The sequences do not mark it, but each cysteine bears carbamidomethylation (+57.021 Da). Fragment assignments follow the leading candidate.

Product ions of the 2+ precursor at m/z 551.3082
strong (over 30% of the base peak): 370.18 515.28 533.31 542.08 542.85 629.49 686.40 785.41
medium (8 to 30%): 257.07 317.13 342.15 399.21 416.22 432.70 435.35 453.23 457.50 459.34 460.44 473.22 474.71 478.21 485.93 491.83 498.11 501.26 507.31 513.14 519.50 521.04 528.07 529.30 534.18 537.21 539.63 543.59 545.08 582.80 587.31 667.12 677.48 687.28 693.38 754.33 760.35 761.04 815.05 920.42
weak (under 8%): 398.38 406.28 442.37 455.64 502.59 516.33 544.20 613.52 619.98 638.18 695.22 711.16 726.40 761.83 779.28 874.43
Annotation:
473.22,y4
587.31,y5 +N
686.40,y6 +V
785.41,y7 +V
457.50,y8²⁺ +K
485.93,y9²⁺ +G
317.13,b3 +MGK
416.22,b4 +V
515.28,b5 +V
629.49,b6 +N
726.40,b7 +P
399.21,b4-NH3
542.08,precursor-H2O²⁺
516.33,b5 M+1
687.28,y6 M+1
Putative peptide: MGKVVNPTQK (confident)
Chemical formula: C47H84N14O14S
Monoisotopic mass: 1100.6012 Da
Precursor error: +0.6 ppm
Intensity explained: 32%
Source protein: Alpha-1-antitrypsin (SERPINA1, P01009)
Position in protein: 409-418
Species: Homo sapiens

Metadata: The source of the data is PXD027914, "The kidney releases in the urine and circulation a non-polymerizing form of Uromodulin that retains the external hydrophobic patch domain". The sample analysed here came from Homo sapiens. The study asks whether a non-polymerizing form of uromodulin that keeps the external hydrophobic patch (THP+EHP) exists in urine and serum. Uromodulin was immunoprecipitated from human urine (after removing polymerizing THP) or from serum and digested with trypsin or chymotrypsin to map its C terminus by LC-MS/MS with different fragmentation modes. Sample conditions: method: Orbitrap Fusion Lumos, chymotrypsin digest, CID. Digestion: chymotrypsin. Fragmentation was carried out by CID. Fragment masses are of low resolution, good to about 0.5 m/z.